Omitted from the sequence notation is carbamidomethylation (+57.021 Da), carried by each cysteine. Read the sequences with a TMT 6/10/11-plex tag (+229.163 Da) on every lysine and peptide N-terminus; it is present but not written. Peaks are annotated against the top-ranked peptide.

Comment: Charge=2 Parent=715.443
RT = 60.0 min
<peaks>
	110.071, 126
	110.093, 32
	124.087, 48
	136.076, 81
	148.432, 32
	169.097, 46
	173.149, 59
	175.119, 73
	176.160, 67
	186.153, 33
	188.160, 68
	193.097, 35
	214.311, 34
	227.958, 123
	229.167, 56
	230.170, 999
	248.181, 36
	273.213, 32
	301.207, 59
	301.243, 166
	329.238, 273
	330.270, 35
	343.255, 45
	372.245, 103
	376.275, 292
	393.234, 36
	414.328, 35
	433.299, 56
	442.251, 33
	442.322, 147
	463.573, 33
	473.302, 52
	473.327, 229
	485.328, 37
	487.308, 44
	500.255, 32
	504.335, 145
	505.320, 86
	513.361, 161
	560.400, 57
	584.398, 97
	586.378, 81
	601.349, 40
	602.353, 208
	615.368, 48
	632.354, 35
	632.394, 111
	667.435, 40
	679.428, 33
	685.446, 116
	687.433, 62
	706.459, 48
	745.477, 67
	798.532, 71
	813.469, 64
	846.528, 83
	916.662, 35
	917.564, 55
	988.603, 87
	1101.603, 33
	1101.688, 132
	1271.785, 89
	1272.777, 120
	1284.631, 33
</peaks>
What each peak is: 376.275: y1; 433.299: y2; 504.335: y3; 745.477: y5; 301.207: b1; 372.245: b2; 485.328: b3; 813.469: b6; 487.308: y3-NH3; 273.213: a1; 230.170: cleaved tag
Plausible peptides:
* AAIEAQLAGK 0.99
Formula: C58[13C]8H114N14[15N]2O18 | Intensity explained: 32% | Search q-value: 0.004 | Order not fixed by the main ion series: E4-A5

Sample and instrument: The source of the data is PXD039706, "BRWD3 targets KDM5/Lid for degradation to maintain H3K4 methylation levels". Source organism: Drosophila melanogaster. The study asks how the Cul4-DDB1 substrate receptor BRWD3 controls H3K4 methylation in Drosophila. Anti-HA immunoprecipitates from embryos expressing BRWD3-HA and from Oregon-R control embryos (three biological replicates each) were TMT-labelled, pooled and analysed together to find BRWD3 interactors. Sample details: material: embryos; time: 18-24 h after egg laying; extract: anti-HA immunoprecipitation; mixed conditions: BRWD3-HA IP and Oregon-R control IP, 3 replicates each. The peptides result from digestion with trypsin. Measured on Orbitrap Fusion (HCD).